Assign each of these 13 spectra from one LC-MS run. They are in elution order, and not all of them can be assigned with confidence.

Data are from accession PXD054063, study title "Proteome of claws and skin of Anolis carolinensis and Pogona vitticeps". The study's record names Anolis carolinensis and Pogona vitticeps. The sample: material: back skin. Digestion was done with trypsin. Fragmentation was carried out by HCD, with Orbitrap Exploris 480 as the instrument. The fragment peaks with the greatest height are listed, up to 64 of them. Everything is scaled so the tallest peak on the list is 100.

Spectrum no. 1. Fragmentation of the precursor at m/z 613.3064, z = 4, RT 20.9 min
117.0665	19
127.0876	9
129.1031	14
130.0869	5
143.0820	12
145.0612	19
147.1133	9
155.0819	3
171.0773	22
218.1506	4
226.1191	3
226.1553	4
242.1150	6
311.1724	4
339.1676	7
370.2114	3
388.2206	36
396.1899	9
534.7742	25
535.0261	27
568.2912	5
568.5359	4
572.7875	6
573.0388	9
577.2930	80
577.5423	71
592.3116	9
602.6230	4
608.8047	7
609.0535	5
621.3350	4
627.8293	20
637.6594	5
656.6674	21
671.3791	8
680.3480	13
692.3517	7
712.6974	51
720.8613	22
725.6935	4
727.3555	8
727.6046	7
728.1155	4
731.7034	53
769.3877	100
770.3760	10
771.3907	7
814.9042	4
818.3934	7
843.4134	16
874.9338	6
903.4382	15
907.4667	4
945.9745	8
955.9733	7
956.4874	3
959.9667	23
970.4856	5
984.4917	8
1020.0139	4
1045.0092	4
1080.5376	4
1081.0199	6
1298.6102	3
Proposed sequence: GSP[Oxidation]GPAGPKGSTGEAGRP[Oxidation]GEP[Oxidation]GLP[Oxidation]GAK (moderate, 65%); GSPGP[Oxidation]AGPKGSTGEAGRP[Oxidation]GEP[Oxidation]GLP[Oxidation]GAK (very low, 10%)
Same sequence; the site is what is uncertain.
Peaks accounted for (best match): 117.07: a2; 127.09: int(GP-CO); 129.10: y1-H2O; 130.09: y1-NH3; 143.08: int(P[Oxidation]G-CO); 145.06: b2; 147.11: y1; 155.08: int(GP); 171.08: int(P[Oxidation]G); 218.15: y2; 226.12: int(GPA); 226.16: int(PK); 242.12: int(P[Oxidation]GA); 339.17: int(P[Oxidation]GPA); 370.21: y4-H2O; 388.22: y4; 396.19: int(P[Oxidation]GPAG); 577.29: y25^4+; 577.54: y25^4+ M+1; 592.31: y12^2+; 608.80: prec-H2O^4+; 609.05: prec-NH3^4+; 627.83: y13^2+; 637.66: y20^3+; 656.67: y21^3+; 671.38: y7; 680.35: y22^3+; 692.35: y14^2+; 712.70: y23^3+; 720.86: y15^2+; 731.70: y24^3+; 769.39: y25^3+; 771.39: y16^2+; 814.90: y17^2+; 843.41: y18^2+; 907.47: y19^2+; 970.49: y10; 984.49: y21^2+; 1020.01: y22^2+

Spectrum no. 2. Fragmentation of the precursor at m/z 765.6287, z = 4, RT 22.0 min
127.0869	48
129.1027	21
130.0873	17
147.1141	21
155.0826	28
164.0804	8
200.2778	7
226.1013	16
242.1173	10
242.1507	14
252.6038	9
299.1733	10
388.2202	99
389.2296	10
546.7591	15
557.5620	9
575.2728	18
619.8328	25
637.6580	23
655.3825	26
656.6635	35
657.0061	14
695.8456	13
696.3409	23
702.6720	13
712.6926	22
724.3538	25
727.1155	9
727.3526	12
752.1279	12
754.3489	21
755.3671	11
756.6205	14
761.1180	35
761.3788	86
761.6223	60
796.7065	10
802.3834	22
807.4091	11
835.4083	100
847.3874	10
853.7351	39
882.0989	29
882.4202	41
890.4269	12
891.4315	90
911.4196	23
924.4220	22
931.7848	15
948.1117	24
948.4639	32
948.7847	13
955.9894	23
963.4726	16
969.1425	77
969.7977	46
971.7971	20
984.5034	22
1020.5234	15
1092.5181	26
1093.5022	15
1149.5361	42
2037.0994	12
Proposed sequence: GPP[Oxidation]GERGSP[Oxidation]GPAGP[Oxidation]KGSTGEAGRP[Oxidation]GEPGLP[Oxidation]GAK (very low, 35%)
Peaks accounted for: 127.09: a2; 129.10: y1-H2O; 130.09: y1-NH3; 147.11: y1; 155.08: b2; 242.15: int(P[Oxidation]K); 299.17: int(GP[Oxidation]K); 388.22: y4; 546.76: b12^2+; 575.27: b13^2+; 619.83: y13^2+; 637.66: y20^3+; 655.38: y7; 656.66: y21^3+; 695.85: b15^2+; 702.67: b23^3+; 712.69: y23^3+; 724.35: b16^2+; 754.35: b8; 761.12: prec-H2O^4+; 761.38: prec-NH3^4+; 802.38: b26^3+; 835.41: y18^2+; 853.74: b28^3+; 891.43: b29^3+; 911.42: b20^2+; 924.42: b10; 948.11: b31^3+; 955.99: y20^2+; 969.14: y31^3+; 971.80: b32^3+; 984.50: y21^2+; 1092.52: b12; 1149.54: b13

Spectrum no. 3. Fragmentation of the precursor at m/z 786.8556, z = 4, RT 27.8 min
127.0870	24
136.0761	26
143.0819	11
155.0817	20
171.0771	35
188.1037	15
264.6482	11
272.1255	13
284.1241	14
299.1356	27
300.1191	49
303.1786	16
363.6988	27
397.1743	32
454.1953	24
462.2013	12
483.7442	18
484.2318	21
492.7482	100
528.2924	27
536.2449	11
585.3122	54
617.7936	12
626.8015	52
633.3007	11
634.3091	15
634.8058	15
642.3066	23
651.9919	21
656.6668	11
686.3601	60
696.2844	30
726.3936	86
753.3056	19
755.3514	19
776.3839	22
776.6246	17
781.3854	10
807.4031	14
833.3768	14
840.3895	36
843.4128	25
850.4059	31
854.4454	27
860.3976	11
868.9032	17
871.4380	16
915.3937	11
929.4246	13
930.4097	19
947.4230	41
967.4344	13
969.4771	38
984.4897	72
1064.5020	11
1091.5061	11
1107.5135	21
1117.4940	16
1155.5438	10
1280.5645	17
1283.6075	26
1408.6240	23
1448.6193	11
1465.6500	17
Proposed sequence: GPP[Oxidation]GPNGPP[Oxidation]GSP[Oxidation]GYQGPP[Oxidation]GEP[Oxidation]GEP[Oxidation]GQTGPQGAR (very low, 35%)
Peaks accounted for: 127.09: a2; 136.08: imm. Y; 143.08: int(P[Oxidation]G-CO); 155.08: b2; 171.08: int(P[Oxidation]G); 264.65: y5^2+; 299.14: int(P[Oxidation]GQ); 300.12: int(P[Oxidation]GE); 303.18: y3; 397.17: int(PP[Oxidation]GE); 462.20: int(P[Oxidation]GYQ); 483.74: y10-H2O^2+; 484.23: y10-NH3^2+; 492.75: y10^2+; 528.29: y5; 536.24: b6; 585.31: y6; 633.30: y13-H2O^2+; 642.31: y13^2+; 686.36: y7; 840.39: y17^2+; 860.40: b10; 868.90: y18^2+; 871.44: y9; 929.42: b11-H2O; 930.41: b11-NH3; 947.42: b11; 984.49: y10; 1117.49: b13; 1280.56: b14; 1283.61: y13; 1408.62: b15; 1448.62: b16-NH3; 1465.65: b16

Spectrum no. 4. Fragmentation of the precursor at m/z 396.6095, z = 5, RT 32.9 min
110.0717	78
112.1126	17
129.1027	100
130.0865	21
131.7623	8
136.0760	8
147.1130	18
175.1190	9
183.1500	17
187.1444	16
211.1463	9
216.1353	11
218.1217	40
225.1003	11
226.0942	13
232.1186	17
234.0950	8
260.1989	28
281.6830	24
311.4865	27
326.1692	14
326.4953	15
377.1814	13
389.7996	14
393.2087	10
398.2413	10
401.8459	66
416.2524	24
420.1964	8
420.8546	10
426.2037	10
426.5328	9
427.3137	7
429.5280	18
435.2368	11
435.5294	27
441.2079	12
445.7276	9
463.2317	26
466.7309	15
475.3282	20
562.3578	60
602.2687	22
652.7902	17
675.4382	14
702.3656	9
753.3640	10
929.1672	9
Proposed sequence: [Delta:H(2)C(2)]-LADHIC[Carbamidomethyl]SHQDTISSKLK (high, 85%)
Mods: an acetaldehyde adduct on the N-terminus and carbamidomethylation on C6 | Backbone bonds with an ion: 9 of 16 | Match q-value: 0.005 | Protein's organism: Pogona vitticeps | Order taken from the database: L1-A2, I5-D10, S14-K15
Peaks accounted for: 110.07: imm. H; 112.11: a1; 129.10: y1-H2O; 130.09: y1-NH3; 147.11: y1; 183.15: a2; 211.15: b2; 216.14: int(SK); 225.10: int(SH); 232.12: b4^2+; 260.20: y2; 281.68: y5^2+; 326.17: b3; 401.85: b10^3+; 416.25: int(ISSK); 435.24: a4; 435.53: b11^3+; 463.23: b4; 475.33: y4; 562.36: y5; 602.27: b10^2+; 652.79: b11^2+; 675.44: y6

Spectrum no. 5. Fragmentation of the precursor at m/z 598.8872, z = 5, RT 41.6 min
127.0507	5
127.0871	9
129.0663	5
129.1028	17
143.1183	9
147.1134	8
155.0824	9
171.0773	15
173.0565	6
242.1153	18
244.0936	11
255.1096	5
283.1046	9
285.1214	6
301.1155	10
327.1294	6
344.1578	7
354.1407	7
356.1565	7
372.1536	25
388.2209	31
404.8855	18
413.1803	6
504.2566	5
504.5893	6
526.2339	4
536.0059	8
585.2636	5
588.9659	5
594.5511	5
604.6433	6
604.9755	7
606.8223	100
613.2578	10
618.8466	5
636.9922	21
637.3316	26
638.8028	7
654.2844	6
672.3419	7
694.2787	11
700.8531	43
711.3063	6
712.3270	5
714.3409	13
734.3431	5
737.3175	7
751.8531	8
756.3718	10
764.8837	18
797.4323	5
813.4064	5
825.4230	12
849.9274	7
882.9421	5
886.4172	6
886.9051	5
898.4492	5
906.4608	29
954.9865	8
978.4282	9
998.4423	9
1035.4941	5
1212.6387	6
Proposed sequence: GDAGAP[Oxidation]GAP[Oxidation]GNQGPP[Oxidation]GLQGMP[Oxidation]GERGAAGLP[Oxidation]GAK (very low, 35%)
Peaks accounted for: 127.09: int(GP-CO); 129.07: int(AG); 129.10: y1-H2O; 147.11: y1; 155.08: int(GP); 171.08: int(P[Oxidation]G); 173.06: b2; 242.12: int(GAP[Oxidation]); 244.09: b3; 283.10: b4-H2O; 285.12: int(P[Oxidation]GN); 301.12: b4; 344.16: a5; 354.14: b5-H2O; 356.16: int(AP[Oxidation]GN); 372.15: b5; 388.22: y4; 404.89: y13^3+; 413.18: int(P[Oxidation]GNQ); 585.26: a8; 604.64: y19^3+; 604.98: y19^3+ M+1; 606.82: y13^2+; 613.26: b8; 636.99: y20^3+; 637.33: y20^3+ M+1; 672.34: y14^2+; 700.85: y15^2+; 756.37: y16-NH3^2+; 764.88: y16^2+; 906.46: y19^2+; 954.99: y20^2+; 1212.64: y13

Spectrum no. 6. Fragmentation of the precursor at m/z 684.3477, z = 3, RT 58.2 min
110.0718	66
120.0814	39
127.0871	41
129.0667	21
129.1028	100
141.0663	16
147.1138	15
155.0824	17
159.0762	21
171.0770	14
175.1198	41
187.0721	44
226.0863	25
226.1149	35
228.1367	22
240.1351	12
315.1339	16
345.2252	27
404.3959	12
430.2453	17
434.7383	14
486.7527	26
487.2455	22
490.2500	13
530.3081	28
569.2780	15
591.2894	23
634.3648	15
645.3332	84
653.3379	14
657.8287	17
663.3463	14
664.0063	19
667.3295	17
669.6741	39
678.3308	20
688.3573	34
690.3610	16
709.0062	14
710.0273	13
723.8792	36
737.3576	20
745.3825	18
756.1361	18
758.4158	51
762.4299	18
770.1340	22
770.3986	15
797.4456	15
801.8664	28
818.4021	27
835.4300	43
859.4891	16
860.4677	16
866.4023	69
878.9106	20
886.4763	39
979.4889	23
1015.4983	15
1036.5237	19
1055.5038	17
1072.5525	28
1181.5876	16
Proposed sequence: KHADS[Formyl]VAELGEQIDNLQR (moderate, 80%)
Peaks accounted for: 110.07: imm. H; 175.12: y1; 434.74: y7-H2O^2+; 490.25: b9^2+; 530.31: y4; 645.33: y5; 657.83: y11^2+; 678.33: prec-H2O^3+; 737.36: b7; 758.42: y6; 866.40: b8; 886.48: y7; 979.49: b9; 1036.52: b10; 1055.50: y9-NH3; 1072.55: y9

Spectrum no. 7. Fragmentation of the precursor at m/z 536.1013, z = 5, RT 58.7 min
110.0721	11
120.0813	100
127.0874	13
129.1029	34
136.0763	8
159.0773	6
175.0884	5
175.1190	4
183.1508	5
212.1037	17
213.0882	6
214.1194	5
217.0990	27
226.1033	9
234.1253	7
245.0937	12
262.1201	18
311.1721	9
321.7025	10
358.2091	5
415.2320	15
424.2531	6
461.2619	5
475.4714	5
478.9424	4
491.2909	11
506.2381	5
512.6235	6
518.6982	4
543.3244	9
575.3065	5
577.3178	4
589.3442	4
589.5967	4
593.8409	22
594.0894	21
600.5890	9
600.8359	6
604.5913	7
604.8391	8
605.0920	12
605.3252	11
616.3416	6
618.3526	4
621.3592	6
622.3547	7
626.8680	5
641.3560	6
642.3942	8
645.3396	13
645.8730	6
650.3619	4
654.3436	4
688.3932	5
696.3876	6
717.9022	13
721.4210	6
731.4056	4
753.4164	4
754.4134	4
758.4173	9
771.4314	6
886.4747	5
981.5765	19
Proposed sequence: none found

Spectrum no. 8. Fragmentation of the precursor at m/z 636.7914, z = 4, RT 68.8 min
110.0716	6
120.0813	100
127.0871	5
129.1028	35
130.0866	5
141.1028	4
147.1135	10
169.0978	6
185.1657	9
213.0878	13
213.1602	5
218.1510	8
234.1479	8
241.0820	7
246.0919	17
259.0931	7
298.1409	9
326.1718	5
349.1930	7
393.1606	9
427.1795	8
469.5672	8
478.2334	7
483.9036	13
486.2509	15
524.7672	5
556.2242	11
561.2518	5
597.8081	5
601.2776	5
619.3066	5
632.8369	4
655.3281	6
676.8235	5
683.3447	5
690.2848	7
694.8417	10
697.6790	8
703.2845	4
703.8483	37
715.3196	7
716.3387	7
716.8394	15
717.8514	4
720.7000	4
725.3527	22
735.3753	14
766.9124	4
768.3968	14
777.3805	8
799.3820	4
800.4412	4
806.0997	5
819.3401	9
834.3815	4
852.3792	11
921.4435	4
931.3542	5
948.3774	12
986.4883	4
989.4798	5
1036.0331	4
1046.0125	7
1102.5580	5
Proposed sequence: MNFPAEEEFPDLT[Formyl]KH[Oxidation]NNHMAK (low, 50%); MNFPAEEEFP[Oxidation]DLT[Formyl]KHNNHMAK (very low, 30%); MNFPAEEEFPDLT[Formyl]KHNNHM[Oxidation]AK (very low, 5%)
Same sequence; the site is what is uncertain.
Protein's organism: Pogona vitticeps
Peaks accounted for (best match): 110.07: imm. H; 120.08: imm. F; 129.10: y1-H2O; 130.09: y1-NH3; 141.10: int(PA-CO); 147.11: y1; 169.10: int(PA); 213.09: int(PD); 218.15: y2; 241.08: int(EE-H2O); 246.09: b2; 259.09: int(EE); 298.14: int(PAE); 326.17: int(PDL); 349.19: y3; 393.16: b3; 483.90: y12^3+; 486.25: y4; 556.22: int(PAEEE); 561.25: b5; 619.31: y10^2+; 676.82: y11^2+; 716.84: y12-NH3^2+; 725.35: y12^2+; 819.34: b7; 931.35: b8-NH3; 948.38: b8

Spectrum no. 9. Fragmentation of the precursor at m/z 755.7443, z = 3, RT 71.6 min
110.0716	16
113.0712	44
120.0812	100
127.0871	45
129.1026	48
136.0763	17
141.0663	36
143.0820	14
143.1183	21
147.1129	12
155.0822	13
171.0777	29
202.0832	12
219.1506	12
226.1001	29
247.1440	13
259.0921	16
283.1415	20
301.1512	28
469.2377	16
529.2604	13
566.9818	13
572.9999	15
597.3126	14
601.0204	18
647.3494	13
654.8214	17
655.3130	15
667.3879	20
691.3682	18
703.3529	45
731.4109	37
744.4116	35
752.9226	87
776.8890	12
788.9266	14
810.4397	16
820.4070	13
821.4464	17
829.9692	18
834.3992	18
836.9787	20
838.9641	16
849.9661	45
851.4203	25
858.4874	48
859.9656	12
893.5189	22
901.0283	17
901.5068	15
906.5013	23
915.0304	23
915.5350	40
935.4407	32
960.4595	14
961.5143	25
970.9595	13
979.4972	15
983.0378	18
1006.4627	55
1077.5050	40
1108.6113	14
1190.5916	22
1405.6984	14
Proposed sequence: NSVFVVDPK[Carbamyl]QSFVKGTVQSR (low, 40%)
Peaks accounted for: 120.08: imm. F; 202.08: b2; 283.14: b3-H2O; 301.15: b3; 647.35: y6; 744.41: y13-NH3^2+; 752.92: y13^2+; 810.44: y14^2+; 859.97: y15^2+; 983.04: y17^2+; 1108.61: y10

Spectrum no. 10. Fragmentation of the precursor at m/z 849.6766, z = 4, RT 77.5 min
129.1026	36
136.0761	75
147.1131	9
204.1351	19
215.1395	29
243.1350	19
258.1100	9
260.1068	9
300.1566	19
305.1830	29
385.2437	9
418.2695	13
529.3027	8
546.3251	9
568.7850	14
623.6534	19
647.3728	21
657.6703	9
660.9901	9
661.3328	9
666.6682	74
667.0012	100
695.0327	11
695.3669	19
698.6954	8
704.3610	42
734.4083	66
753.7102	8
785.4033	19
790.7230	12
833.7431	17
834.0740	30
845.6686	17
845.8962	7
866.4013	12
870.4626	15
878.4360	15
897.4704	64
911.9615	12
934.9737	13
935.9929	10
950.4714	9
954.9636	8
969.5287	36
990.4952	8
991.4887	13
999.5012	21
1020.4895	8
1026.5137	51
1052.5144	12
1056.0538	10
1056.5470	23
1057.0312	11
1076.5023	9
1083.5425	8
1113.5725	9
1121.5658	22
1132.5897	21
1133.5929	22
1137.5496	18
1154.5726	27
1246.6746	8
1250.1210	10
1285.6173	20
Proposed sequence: IEGLKEDLAYLN[Deamidated]KNHEELMQEYSTQLTGK (low, 50%); IEGLKEDLAYLNKN[Deamidated]HEELMQEYSTQLTGK (low, 45%)
Same sequence; the site is what is uncertain.
Protein's organism: Pogona vitticeps
Peaks accounted for (best match): 129.10: y1-H2O; 136.08: imm. Y; 147.11: y1; 204.14: y2; 215.14: a2; 243.14: b2; 258.11: int(QE); 260.11: int(MQ); 300.16: b3; 305.18: y3; 418.27: y4; 529.30: y5-NH3; 546.33: y5; 568.79: y10-H2O^2+; 623.65: b16^3+; 647.37: y6; 666.67: b17^3+; 667.00: b17^3+ M+1; 704.36: b18^3+; 734.41: y7; 785.40: b7; 790.72: b20^3+; 833.74: b21^3+; 834.07: b21^3+ M+1; 870.46: b15^2+; 897.47: y8; 934.97: b16^2+; 969.53: b9; 990.50: b17-H2O^2+; 999.50: b17^2+; 1026.51: y9; 1056.05: b18^2+; 1056.55: b18^2+ M+1; 1121.57: b19^2+; 1132.59: b10; 1133.59: b10 M+1; 1137.55: y10-NH3; 1154.57: y10; 1250.12: b21^2+; 1285.62: y11

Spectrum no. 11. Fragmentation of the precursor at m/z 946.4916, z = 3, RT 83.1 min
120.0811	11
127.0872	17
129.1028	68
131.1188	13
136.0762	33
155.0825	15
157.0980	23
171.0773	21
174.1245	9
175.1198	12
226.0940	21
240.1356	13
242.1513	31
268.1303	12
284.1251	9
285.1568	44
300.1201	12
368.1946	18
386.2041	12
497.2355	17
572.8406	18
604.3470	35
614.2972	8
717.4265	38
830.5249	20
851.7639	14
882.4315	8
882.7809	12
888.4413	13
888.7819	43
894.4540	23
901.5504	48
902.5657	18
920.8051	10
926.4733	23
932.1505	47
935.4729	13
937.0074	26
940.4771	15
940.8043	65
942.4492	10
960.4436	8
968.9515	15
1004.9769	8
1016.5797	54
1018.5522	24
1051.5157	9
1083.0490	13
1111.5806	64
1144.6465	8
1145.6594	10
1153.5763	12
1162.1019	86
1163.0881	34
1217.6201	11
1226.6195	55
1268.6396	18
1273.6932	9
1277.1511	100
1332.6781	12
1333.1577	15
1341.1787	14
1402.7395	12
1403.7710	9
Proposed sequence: [Carbamyl]-LQTETGEYSRQVEEKDALISQLTR (high, 85%)
Mods: carbamylation on the N-terminus | Backbone bonds with an ion: 15 of 23 | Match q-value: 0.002 | Protein's organism: Pogona vitticeps | Order taken from the database: G6-E7, S9-V12, S20-T23
Peaks accounted for: 129.10: a1; 136.08: imm. Y; 157.10: b1; 175.12: y1; 242.15: int(QL); 268.13: b2-NH3; 285.16: b2; 368.19: b3-H2O; 386.20: b3; 497.24: b4-H2O; 572.84: y10^2+; 604.35: y5; 717.43: y6; 830.52: y7; 851.76: y22^3+; 894.45: y23^3+; 901.55: y8; 937.01: y16^2+; 940.48: prec-H2O^3+; 940.80: prec-NH3^3+; 960.44: b16-NH3^2+; 968.95: b16^2+; 1016.58: y9; 1018.55: y17^2+; 1111.58: y19^2+; 1153.58: y20-NH3^2+; 1162.10: y20^2+; 1217.62: y21-H2O^2+; 1226.62: y21^2+; 1268.64: y22-NH3^2+; 1277.15: y22^2+; 1332.68: y23-NH3^2+; 1341.18: y23^2+; 1402.74: y12

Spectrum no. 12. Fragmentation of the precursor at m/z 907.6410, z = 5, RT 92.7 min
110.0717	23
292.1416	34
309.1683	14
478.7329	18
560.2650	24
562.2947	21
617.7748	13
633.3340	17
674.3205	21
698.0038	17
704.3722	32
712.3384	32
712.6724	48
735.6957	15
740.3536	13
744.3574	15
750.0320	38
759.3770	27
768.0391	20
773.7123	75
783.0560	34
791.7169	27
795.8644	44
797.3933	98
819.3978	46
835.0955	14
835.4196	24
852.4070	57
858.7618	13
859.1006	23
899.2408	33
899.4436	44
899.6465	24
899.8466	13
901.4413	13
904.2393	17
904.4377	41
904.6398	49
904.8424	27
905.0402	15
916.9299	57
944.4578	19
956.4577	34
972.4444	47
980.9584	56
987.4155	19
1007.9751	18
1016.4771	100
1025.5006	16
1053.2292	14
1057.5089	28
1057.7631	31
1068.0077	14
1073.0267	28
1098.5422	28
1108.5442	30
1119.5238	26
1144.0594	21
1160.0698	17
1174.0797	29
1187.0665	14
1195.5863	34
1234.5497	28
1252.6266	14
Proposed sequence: [Carbamyl]-KHEAFESDLAAHQDRVEQIAAIAQELNELDYHDAASVNSR (very low, 20%); K[Carbamyl]HEAFESDLAAHQDRVEQIAAIAQELNELDYHDAASVNSR (very low, 15%)
Same sequence; the site is what is uncertain.
Peaks accounted for (best match): 110.07: imm. H; 292.14: b2-NH3; 309.17: b2; 478.73: y9^2+; 560.27: y10^2+; 562.29: y5; 617.77: y11^2+; 633.33: y6; 674.32: y12^2+; 704.37: y7; 712.34: b18^3+; 712.67: b18^3+ M+1; 750.03: b19^3+; 773.71: b20^3+; 795.86: y14^2+; 797.39: b21^3+; 819.40: y8; 835.10: b22^3+; 852.41: y15^2+; 858.76: b23^3+; 859.10: b23^3+ M+1; 904.24: prec-NH3^5+; 904.44: prec-NH3^5+ M+1; 904.64: prec-NH3^5+ M+2; 904.84: prec-NH3^5+ M+3; 916.93: y16^2+; 944.46: b25^3+; 956.46: y9; 972.44: y17-NH3^2+; 980.96: y17^2+; 987.42: b8; 1016.48: y18^2+; 1068.01: b18^2+; 1073.03: y19^2+; 1108.54: y20^2+; 1119.52: y10; 1144.06: y21^2+; 1160.07: b20^2+; 1187.07: b21-NH3^2+; 1195.59: b21^2+; 1234.55: y11

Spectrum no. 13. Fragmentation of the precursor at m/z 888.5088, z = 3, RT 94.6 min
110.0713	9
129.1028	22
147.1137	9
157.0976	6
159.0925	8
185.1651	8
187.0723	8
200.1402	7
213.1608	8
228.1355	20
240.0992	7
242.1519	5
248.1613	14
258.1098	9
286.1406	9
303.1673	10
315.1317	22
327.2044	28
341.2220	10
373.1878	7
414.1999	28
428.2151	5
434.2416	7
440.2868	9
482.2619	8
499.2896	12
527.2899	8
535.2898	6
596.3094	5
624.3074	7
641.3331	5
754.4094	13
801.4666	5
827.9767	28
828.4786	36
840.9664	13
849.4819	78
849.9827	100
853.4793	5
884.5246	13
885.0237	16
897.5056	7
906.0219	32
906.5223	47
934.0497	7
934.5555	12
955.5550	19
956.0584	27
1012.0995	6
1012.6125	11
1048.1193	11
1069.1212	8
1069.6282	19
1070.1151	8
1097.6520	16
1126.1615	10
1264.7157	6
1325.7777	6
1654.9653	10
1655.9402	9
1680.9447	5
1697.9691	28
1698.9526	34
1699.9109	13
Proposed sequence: VGEQINLVIPFQGK[Carbamyl]PRPIVTWTK (moderate, 80%)
Peaks accounted for: 129.10: a2; 147.11: y1; 157.10: b2; 159.09: imm. W; 248.16: y2; 286.14: b3; 315.13: int(GEQ); 327.20: int(NLV); 341.22: int(INL); 373.19: int(PFQ); 414.20: b4; 428.22: int(GEQI); 434.24: y3; 440.29: int(INLV); 499.29: a5; 527.29: b5; 535.29: y4; 624.31: b6-NH3; 641.33: b6; 754.41: b7; 840.97: y14-NH3^2+; 849.48: y14^2+; 849.98: y14^2+ M+1; 853.48: b8; 897.51: y15-NH3^2+; 906.02: y15^2+; 906.52: y15^2+ M+1; 955.56: y16^2+; 956.06: y16^2+ M+1; 1012.10: y17^2+; 1069.12: y18^2+; 1097.65: y9; 1325.78: y11; 1697.97: y14